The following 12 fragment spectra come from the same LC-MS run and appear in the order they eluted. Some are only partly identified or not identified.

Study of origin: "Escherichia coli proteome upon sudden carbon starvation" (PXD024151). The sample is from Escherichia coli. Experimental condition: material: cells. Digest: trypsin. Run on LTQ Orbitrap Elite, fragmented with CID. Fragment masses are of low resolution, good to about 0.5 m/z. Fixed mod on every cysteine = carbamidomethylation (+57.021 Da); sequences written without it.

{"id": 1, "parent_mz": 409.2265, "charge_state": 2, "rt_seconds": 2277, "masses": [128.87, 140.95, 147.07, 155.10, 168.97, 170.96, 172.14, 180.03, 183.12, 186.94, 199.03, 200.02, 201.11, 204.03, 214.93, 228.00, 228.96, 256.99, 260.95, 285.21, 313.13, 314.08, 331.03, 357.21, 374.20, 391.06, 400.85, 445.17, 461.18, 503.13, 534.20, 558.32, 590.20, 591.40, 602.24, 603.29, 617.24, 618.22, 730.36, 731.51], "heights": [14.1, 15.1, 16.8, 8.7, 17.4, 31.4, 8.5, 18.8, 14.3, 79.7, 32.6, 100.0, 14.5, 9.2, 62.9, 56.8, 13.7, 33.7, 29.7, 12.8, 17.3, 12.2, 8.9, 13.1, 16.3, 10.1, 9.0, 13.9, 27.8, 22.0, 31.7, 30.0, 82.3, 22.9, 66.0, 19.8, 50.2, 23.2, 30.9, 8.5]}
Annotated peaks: y(1)+ at 147.07, a(2)+ at 200.02, b(2)+ at 228.00, b(3)+ at 357.21, y(3)+ at 374.20, y(4)+ at 461.18, b(5)+ at 558.32, y(5)+ at 590.20, y(5)+ isotope at 591.40
Possible identities:
1) NLESNLK (0.95)
Monoisotopic mass: 816.4341 Da

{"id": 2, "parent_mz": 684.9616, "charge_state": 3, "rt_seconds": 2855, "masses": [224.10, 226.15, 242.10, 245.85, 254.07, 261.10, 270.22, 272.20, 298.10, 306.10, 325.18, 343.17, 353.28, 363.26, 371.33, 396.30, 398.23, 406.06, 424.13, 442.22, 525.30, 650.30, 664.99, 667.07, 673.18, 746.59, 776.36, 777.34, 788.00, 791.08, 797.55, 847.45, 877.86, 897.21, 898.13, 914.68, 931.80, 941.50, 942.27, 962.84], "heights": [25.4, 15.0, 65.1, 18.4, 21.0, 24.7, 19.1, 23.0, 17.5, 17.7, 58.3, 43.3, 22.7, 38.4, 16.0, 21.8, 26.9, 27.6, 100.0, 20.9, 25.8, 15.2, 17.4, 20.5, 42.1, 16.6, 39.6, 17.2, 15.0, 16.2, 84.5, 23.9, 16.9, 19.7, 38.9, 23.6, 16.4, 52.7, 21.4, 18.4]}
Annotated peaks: a(2)+ at 224.10, y(4)++ at 270.22, b(3)-NH3+ at 306.10, y(6)++ at 371.33, b(4)-H2O+ at 442.22, y(13)++ at 797.55
Possible identities:
1) NHAHDSIGCCCSDKVHR (0.60)
2) other (0.40)

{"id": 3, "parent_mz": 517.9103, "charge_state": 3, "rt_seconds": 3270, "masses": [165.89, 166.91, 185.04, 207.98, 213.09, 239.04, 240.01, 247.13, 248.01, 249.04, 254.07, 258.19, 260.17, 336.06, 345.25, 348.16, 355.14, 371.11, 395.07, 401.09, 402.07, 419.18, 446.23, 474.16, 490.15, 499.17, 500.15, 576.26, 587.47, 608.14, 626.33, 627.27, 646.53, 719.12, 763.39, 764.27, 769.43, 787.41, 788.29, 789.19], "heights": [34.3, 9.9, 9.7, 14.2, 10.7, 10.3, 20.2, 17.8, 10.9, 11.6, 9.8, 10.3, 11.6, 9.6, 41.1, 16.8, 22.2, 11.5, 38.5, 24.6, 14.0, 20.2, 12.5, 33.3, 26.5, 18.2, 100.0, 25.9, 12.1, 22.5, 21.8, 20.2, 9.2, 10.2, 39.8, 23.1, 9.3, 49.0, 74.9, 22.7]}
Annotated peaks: y(2)+ at 260.17, b(4)+ at 395.07, y(5)+ at 576.26, y(7)+ at 788.29, y(7)+ isotope at 789.19
Possible identities:
1) [Gln->pyro-Glu]-QPDAMTHPDGMQIK (0.85)
2) other (0.15)
Monoisotopic mass: 1550.6857 Da

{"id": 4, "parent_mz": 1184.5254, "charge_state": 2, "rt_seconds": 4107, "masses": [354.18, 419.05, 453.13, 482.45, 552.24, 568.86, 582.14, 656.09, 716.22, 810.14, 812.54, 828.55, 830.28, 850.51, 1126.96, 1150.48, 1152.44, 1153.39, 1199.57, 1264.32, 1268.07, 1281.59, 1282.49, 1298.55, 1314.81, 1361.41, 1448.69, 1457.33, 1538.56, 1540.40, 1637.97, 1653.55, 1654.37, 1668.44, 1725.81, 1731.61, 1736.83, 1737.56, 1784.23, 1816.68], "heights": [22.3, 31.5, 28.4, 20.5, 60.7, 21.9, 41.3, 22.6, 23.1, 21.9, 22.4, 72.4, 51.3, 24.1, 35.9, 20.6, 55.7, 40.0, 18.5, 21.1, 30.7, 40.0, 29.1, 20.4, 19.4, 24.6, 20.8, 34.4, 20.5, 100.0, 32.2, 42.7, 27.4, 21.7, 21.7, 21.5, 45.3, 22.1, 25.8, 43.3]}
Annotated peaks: y(5)+ at 552.24, b(8)-H2O+ at 810.14, b(8)+ at 828.55, y(7)+ at 830.28, b(11)+ at 1152.44, b(11)+ isotope at 1153.39, b(12)+ at 1281.59, b(12)+ isotope at 1282.49, b(15)+ at 1538.56, y(14)+ at 1540.40, b(16)+ at 1653.55, b(16)+ isotope at 1654.37, y(15)+ at 1668.44, y(16)+ at 1725.81, b(17)+ at 1816.68
Possible identities:
1) FHTLSGGKPQVEGAEDYTDSDD (0.90)
Monoisotopic mass: 2367.0139 Da

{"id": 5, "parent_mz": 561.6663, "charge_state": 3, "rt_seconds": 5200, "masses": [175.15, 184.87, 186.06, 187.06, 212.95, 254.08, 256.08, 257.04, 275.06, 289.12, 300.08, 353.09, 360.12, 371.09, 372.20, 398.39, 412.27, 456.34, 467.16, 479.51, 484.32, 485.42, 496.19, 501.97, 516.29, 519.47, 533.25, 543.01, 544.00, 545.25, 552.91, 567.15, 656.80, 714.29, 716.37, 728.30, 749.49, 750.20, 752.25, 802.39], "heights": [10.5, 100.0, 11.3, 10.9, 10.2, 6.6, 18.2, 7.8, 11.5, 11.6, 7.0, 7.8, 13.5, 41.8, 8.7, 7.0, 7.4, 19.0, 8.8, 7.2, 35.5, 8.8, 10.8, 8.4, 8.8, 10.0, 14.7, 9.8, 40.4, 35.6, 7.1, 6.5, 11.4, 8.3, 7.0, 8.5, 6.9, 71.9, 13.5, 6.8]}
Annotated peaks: b(2)+ at 184.87, b(3)+ at 256.08, y(2)+ at 275.06, b(4)-H2O+ at 353.09, b(4)+ at 371.09, b(4)+ isotope at 372.20, b(5)+ at 484.32, b(6)-H2O+ at 567.15, y(13)++ at 656.80, y(7)+ or y(14)++ at 714.29, y(15)++ at 750.20
Possible identities:
1) ALADITDPATGAVIVKK (0.90)
Monoisotopic mass: 1681.9614 Da

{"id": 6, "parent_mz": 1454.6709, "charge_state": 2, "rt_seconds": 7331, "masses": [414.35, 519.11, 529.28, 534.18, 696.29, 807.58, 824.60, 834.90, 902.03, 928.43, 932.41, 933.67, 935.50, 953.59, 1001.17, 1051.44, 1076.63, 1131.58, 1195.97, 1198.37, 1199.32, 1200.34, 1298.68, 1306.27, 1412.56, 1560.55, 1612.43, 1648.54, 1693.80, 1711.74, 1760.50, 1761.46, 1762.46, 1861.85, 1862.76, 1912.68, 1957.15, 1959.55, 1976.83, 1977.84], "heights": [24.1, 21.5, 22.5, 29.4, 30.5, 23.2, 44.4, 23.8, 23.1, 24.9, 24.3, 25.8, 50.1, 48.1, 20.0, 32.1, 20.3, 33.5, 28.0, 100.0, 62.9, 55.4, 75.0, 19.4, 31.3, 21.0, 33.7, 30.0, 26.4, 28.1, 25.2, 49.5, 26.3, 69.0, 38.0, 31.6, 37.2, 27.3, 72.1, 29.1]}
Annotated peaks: b(4)+ at 519.11, y(6)+ at 696.29, y(7)+ at 824.60, b(8)+ at 932.41, y(9)+ at 1051.44, y(21)++ at 1195.97, y(10)+ at 1198.37, y(10)+ isotope at 1199.32, y(12)+ at 1412.56, b(15)-NH3+ at 1693.80, y(15)+ at 1760.50, y(16)+ at 1861.85, y(16)+ isotope at 1862.76, y(17)+ at 1976.83, y(17)+ isotope at 1977.84
Possible identities:
1) YQLNPQGMDTSNM[Oxidation]DVFVQQYADTVK (0.90)
Monoisotopic mass: 2907.3055 Da

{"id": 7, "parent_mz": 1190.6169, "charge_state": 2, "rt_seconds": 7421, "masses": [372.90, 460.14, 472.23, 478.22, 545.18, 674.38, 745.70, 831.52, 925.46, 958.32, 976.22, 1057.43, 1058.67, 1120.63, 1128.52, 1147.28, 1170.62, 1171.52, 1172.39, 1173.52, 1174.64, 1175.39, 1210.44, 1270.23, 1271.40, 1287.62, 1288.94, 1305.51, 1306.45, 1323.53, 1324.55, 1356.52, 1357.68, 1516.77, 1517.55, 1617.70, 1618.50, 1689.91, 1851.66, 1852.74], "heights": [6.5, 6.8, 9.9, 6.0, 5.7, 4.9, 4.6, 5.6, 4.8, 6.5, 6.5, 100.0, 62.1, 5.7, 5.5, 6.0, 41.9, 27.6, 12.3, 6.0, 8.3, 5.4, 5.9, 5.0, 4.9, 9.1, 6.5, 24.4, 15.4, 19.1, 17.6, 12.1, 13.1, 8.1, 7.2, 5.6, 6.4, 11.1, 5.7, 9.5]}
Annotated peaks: b(7)-H2O+ at 674.38, y(7)+ at 831.52, y(17)++ at 976.22, y(9)+ at 1057.43, y(10)+ at 1170.62, y(10)+ isotope at 1171.52, b(12)+ at 1210.44, b(13)-H2O+ at 1305.51, b(13)-H2O+ isotope at 1306.45, b(13)+ at 1323.53, b(13)+ isotope at 1324.55, y(12)+ at 1356.52, y(13)+ at 1516.77, y(14)+ at 1617.70, y(14)+ isotope at 1618.50
Possible identities:
1) TGGTLVYATCSVLPEENSLQIK (0.90)
Monoisotopic mass: 2379.1992 Da

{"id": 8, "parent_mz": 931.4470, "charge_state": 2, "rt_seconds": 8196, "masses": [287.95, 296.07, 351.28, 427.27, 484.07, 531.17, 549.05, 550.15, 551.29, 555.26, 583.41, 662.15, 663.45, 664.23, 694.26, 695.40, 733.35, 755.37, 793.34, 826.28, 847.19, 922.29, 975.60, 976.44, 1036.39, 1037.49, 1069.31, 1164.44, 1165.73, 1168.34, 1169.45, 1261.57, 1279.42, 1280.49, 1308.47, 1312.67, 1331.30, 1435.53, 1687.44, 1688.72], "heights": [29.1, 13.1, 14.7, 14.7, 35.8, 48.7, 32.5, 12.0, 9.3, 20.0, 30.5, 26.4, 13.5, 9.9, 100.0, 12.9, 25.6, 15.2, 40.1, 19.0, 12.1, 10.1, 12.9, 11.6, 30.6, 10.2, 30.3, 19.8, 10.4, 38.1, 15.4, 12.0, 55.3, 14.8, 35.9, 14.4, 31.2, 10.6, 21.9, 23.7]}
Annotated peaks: y(2)+ at 287.95, b(3)+ at 296.07, b(4)+ at 427.27, b(5)+ at 484.07, y(4)+ at 531.17, a(6)+ at 555.26, y(5)+ at 694.26, y(5)+ isotope at 695.40, b(8)+ at 755.37, y(6)+ at 793.34, b(9)+ at 826.28, y(8)+ at 1036.39, y(8)+ isotope at 1037.49, b(11)+ at 1069.31, y(10)+ at 1164.44, b(12)+ at 1168.34, b(12)+ isotope at 1169.45, y(11)+ at 1279.42, y(11)+ isotope at 1280.49, b(13)+ at 1331.30, y(13)+ at 1435.53
Possible identities:
1) [Gln->pyro-Glu]-QIAMGVDGANEVYNEIR (0.99)
Monoisotopic mass: 1860.8676 Da

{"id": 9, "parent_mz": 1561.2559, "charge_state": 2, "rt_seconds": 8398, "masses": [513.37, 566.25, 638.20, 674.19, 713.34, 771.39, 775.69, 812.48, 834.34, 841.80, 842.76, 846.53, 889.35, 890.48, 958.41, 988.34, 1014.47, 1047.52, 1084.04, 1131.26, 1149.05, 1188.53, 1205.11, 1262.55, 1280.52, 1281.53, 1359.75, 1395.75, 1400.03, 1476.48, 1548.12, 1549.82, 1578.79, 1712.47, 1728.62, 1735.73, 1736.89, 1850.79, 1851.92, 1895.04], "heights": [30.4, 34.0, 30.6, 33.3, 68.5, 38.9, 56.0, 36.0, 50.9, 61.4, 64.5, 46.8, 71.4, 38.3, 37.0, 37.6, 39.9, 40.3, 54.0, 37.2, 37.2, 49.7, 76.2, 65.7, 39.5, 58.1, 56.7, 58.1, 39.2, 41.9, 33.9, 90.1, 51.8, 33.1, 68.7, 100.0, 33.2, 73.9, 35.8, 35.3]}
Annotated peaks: b(6)-H2O+ at 566.25, b(7)+ at 713.34, y(8)+ at 889.35, y(8)+ isotope at 890.48, y(9)+ at 988.34, b(10)+ at 1014.47, y(23)++ at 1205.11, y(11)+ at 1280.52, y(14)+ at 1549.82, b(18)+ at 1728.62, y(16)+ at 1735.73, y(16)+ isotope at 1736.89, y(17)+ at 1850.79, y(17)+ isotope at 1851.92
Possible identities:
1) ANIMPGEPGFAADDSVGVLEYVNDEGVTVR (0.90)
Monoisotopic mass: 3120.4710 Da

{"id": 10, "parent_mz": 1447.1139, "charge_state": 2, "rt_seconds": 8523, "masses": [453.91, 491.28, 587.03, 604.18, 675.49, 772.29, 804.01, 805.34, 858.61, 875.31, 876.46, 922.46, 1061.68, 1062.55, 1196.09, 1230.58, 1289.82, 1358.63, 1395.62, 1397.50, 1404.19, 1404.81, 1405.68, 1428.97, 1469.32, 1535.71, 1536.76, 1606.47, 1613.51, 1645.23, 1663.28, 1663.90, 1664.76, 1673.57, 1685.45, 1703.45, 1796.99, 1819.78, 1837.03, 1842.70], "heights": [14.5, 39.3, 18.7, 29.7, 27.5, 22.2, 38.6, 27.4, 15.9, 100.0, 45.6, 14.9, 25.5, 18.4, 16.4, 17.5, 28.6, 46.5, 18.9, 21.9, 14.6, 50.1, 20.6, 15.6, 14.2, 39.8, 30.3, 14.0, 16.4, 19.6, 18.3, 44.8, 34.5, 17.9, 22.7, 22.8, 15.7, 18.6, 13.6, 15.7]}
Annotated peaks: y(4)+ at 491.28, b(5)-NH3+ at 587.03, b(5)+ at 604.18, y(6)+ at 675.49, b(7)+ at 772.29, y(14)++ at 804.01, y(8)+ at 875.31, y(8)+ isotope at 876.46, y(9)+ or y(19)++ at 1061.68, b(11)+ at 1230.58, y(11)+ at 1289.82, b(13)+ at 1358.63, y(12)+ at 1404.81, y(12)+ isotope at 1405.68, y(13)+ at 1535.71, y(13)+ isotope at 1536.76, y(15)+ at 1663.90, y(15)+ isotope at 1664.76
Possible identities:
1) [Acetyl]-SDMNNPADDNNGAMDDLWAEALSEQK (0.90)
Monoisotopic mass: 2892.1814 Da

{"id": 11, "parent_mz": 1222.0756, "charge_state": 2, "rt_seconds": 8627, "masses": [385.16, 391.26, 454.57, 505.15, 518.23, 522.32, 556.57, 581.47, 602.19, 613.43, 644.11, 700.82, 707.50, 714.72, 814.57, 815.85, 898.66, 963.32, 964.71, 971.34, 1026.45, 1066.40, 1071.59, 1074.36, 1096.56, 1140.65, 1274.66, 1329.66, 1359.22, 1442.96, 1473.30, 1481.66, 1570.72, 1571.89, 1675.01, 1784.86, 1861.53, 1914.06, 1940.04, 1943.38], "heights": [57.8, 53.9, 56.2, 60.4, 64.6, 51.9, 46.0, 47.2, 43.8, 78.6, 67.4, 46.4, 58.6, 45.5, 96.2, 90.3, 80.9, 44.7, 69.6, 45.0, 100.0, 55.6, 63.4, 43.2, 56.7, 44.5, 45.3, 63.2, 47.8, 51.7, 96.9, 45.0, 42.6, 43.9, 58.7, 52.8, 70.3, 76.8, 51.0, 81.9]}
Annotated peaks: y(4)+ at 505.15, y(7)+ at 814.57, b(8)+ at 963.32, y(9)+ at 1026.45
Possible identities:
1) ICNELGFEYQYPDPLVM[Oxidation]PLE (0.60)
2) other (0.40)

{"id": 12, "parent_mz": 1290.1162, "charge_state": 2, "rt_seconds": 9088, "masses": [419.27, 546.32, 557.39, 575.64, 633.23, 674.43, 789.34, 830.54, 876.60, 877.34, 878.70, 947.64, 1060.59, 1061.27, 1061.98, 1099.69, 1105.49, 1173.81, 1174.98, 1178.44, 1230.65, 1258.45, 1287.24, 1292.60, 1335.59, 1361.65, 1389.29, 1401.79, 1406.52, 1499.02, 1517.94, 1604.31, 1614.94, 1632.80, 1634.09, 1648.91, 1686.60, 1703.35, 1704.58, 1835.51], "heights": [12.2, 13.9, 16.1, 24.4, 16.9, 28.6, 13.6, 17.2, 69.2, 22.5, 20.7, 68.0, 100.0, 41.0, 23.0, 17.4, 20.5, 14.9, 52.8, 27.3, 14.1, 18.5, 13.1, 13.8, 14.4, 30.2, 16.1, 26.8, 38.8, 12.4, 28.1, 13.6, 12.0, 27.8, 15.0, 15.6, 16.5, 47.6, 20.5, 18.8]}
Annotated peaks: y(5)-H2O+ at 557.39, y(5)+ at 575.64, y(6)+ at 674.43, y(7)+ at 789.34, y(8)+ at 876.60, y(9)+ at 947.64, y(10)+ at 1060.59, y(20)++ at 1105.49, y(11)+ at 1173.81, b(11)+ at 1178.44, y(13)+ at 1401.79, b(13)+ at 1406.52, b(15)+ at 1632.80, b(16)-NH3+ at 1686.60
Possible identities:
1) AEAVCSQDAMDDIILASDVVMVAR (0.90)
Monoisotopic mass: 2578.2077 Da